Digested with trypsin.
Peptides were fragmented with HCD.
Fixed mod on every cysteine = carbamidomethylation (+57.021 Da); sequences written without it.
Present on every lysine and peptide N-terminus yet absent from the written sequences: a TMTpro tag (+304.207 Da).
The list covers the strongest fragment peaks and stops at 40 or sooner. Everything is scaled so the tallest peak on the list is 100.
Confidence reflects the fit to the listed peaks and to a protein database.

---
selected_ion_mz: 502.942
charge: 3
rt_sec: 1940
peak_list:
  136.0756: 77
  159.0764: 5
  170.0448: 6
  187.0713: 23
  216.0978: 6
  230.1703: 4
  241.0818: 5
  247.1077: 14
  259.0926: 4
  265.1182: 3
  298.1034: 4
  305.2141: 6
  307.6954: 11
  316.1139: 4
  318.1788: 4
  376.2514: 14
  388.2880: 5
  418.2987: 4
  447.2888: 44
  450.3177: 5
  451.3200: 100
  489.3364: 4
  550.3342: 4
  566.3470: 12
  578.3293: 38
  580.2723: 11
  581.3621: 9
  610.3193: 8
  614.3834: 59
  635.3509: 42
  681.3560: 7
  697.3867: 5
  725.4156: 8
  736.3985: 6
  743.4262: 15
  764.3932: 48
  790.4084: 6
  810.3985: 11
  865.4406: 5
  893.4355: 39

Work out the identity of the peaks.
451.32 = y1, 614.38 = y2, 307.70 = y2²⁺, 743.43 = y3, 376.25 = b1, 447.29 = b2, 578.33 = b3, 635.35 = b4, 764.39 = b5, 893.44 = b6, 725.42 = y3-H2O, 550.33 = a3, 736.40 = a5, 865.44 = a6, 159.08 = internal GE-CO, 187.07 = internal GE, 241.08 = internal EE-H2O, 259.09 = internal EE, 298.10 = internal GEE-H2O, 316.11 = internal GEE, 136.08 = imm. Y, 305.21 = whole tag

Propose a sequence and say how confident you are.
AAMGEEYK [almost certain]

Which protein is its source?
Tryptophan--tRNA ligase, cytoplasmic (Wars1, P32921), residues 56 to 63.